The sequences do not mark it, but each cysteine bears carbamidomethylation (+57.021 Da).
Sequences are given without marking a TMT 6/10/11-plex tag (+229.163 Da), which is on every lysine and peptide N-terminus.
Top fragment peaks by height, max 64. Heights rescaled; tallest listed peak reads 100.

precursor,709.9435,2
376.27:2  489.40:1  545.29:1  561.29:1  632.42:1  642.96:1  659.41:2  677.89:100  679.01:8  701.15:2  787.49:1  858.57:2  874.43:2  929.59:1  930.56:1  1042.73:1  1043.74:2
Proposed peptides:
* M[+15.9949]LAAQGLIK: 90%
PTMs: oxidation on M1 | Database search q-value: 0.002 | From protein: 40S ribosomal protein S25 (PAPYR_1812, A0ABQ8UUD8) | Residues: 77-85 | Protein's organism: Paratrimastix pyriformis | Observed mass: 1417.872 Da | Residues the ladder does not order: M1-A3, G6-L7
Fragment matches:
ion	m/z
y1	376.27
y2	489.40
b3	561.29
b4	632.42
y4	659.41
precursor-H2O 2+	701.15

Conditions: The sample was sourced from Paratrimastix pyriformis. Conditions of this sample: material: cells; tmt channels: differential centrifugation subcellular fractions (LOPIT). The proteins were cleaved with trypsin. Peptides were fragmented with CID and the spectra were recorded on Orbitrap Fusion. Fragment m/z values are accurate only to about 0.5.